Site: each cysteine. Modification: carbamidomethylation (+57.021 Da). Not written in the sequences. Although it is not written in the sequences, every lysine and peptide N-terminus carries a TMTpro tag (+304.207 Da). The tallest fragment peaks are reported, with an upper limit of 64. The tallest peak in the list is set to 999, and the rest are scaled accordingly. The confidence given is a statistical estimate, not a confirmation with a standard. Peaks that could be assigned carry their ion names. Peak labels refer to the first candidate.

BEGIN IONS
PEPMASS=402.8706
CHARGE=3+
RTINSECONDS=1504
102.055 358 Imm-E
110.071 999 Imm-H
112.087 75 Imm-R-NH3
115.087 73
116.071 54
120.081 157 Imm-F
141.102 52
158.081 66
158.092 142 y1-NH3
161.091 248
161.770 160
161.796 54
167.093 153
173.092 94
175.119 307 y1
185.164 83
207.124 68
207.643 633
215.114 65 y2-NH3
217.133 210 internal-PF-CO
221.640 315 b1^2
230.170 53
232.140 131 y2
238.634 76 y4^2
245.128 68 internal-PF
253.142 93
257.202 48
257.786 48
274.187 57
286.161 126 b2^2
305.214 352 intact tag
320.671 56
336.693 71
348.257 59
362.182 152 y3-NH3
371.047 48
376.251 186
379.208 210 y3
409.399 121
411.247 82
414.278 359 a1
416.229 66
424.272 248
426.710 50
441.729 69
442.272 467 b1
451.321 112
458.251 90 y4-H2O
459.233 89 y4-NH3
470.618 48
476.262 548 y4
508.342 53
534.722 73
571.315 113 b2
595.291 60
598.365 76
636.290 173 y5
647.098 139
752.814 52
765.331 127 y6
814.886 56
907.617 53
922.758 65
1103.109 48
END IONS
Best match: HECPFGR (99%)
Formula: C46[13C]7H80N14[15N]2O14S; Theoretical neutral mass: 1205.5936 Da; Error: -3.0 ppm; Intensity explained: 59%; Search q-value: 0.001; Residues the ladder does not order: none

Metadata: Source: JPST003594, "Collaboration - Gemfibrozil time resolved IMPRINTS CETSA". Organism(s): Homo sapiens. Experimental condition: strain: PC3; fraction: 5. Enzyme: trypsin. Acquisition: HCD on Q Exactive.